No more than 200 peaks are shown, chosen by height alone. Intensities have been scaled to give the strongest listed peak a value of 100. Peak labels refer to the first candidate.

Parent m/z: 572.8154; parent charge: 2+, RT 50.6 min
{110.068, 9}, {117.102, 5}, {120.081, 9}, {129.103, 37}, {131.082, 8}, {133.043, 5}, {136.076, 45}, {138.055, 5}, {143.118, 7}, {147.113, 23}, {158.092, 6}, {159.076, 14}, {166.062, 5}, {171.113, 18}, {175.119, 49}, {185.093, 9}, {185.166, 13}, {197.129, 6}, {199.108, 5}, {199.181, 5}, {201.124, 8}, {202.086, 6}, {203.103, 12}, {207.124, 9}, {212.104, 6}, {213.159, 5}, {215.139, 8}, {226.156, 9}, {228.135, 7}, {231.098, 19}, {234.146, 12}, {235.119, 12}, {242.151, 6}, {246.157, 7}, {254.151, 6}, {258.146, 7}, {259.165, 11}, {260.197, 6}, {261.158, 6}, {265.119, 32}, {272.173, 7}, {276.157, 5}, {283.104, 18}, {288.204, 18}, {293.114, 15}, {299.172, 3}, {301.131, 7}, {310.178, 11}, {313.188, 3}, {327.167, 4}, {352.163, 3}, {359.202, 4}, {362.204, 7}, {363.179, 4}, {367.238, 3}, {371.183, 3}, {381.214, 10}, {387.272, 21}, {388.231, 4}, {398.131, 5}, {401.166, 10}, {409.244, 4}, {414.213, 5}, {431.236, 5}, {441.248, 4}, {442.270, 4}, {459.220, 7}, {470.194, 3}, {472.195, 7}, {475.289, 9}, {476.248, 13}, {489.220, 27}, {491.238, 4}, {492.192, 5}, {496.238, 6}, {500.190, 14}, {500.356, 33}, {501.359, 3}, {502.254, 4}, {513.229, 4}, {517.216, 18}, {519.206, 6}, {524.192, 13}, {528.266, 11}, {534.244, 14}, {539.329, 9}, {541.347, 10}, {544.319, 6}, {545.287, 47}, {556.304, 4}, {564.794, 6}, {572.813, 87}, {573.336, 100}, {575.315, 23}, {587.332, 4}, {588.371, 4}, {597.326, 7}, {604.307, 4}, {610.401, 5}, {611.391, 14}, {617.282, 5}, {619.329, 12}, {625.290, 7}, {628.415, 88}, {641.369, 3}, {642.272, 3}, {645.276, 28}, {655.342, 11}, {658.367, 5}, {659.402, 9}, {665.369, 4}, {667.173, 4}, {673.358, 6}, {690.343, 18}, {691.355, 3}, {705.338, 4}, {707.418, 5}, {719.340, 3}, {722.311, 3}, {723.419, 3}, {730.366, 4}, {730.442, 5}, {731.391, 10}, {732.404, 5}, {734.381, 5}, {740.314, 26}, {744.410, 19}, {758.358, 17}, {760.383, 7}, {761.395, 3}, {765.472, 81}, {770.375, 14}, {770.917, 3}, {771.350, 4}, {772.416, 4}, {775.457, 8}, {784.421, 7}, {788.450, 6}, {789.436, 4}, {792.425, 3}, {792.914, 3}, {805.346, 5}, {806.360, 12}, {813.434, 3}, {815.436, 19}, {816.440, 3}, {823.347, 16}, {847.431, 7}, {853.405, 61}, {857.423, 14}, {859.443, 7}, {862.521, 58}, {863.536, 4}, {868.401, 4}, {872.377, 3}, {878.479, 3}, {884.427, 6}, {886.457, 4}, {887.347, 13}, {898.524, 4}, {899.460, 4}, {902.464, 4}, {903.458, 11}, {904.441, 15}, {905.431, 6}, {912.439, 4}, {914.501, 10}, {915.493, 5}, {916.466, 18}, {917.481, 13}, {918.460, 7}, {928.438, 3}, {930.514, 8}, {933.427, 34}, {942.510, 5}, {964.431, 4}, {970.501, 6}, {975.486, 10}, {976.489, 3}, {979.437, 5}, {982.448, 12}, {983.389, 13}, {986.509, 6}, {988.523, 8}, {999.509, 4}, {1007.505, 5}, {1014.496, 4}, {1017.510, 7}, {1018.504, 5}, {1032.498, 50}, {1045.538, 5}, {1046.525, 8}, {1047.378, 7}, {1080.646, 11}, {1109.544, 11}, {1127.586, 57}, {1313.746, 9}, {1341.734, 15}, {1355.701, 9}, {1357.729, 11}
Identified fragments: 175.12 = y1 | 288.20 = y2 | 387.27 = y3 | 500.36 = y4 | 628.42 = y5 | 765.47 = y6 | 862.52 = y7 | 283.10 = b3 | 517.22 = b5 | 645.28 = b6 | 758.36 = b7 | 857.42 = b8 | 158.09 = y1-17 | 611.39 = y5-17 | 500.19 = b5-17 | 489.22 = a5 | 617.28 = a6 | 730.37 = a7 | 572.81 = precursor^2 | 363.18 = internal PHQ | 501.36 = y4 13C
Ranking:
  [Gln->pyro-Glu]-QGNPHQIVLR (99%)
Observed mass: 1143.616 Da
Stretches of unproven order: Q1-N3
Probably co-isolated: IGAGSYSTVYK/2 at m/z 573.29, with 147.11 = y1 | 171.11 = b2 | 242.15 = b3 | 299.17 = b4 | 310.18 = y2 | 409.24 = y3 | 597.33 = y5 | 904.44 = y8 | 975.49 = y9 | 1032.50 = y10

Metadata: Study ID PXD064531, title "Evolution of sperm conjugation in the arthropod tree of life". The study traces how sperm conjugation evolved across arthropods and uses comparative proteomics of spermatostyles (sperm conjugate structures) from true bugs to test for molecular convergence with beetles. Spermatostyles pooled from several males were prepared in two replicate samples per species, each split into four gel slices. The sample: organism: Cuerna striata; material: spermatostyles (pooled from several males); extract: SDS-PAGE gel slice, in-gel tryptic digest; fraction: gel slice 2. The proteins had been digested by trypsin. Instrument = Orbitrap Fusion Lumos.